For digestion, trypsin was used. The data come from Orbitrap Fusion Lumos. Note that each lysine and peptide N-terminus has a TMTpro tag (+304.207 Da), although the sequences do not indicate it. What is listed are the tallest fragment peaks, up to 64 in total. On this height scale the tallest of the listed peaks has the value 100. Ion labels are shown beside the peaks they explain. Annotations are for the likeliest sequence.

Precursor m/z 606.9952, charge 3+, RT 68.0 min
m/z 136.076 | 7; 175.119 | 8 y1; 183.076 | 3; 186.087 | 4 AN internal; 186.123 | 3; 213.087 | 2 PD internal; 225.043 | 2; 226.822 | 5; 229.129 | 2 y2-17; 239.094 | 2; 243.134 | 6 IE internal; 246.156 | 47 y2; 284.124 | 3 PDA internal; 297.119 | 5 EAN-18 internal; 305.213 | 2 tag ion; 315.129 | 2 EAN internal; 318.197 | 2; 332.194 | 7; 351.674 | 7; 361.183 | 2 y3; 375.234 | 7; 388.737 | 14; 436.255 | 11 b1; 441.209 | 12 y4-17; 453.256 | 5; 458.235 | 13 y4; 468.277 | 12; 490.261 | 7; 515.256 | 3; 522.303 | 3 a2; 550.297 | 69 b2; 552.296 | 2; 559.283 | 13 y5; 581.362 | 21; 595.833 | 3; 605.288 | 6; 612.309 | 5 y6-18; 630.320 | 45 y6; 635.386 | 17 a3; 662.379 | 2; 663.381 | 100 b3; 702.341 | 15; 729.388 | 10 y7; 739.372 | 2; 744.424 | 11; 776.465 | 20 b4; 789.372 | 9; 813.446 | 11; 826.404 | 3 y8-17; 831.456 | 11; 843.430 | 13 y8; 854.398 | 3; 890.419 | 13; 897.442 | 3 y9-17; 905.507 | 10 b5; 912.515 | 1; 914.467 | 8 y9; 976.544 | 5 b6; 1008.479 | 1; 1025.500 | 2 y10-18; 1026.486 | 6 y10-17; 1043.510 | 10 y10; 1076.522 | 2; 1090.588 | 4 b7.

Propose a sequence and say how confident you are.
MNIIEANVATPDAR
Probability correct: 0.99
Alternative assignments: n/a
Another precursor seems to contribute: YLYSVTSPDDSLR (3+, m/z 607.32): y3 375.23, y4 490.26, b2 581.36, y5 605.29, y6 702.34, b3 744.42, y7 789.37, b4 831.46, y8 890.42, y10 1076.52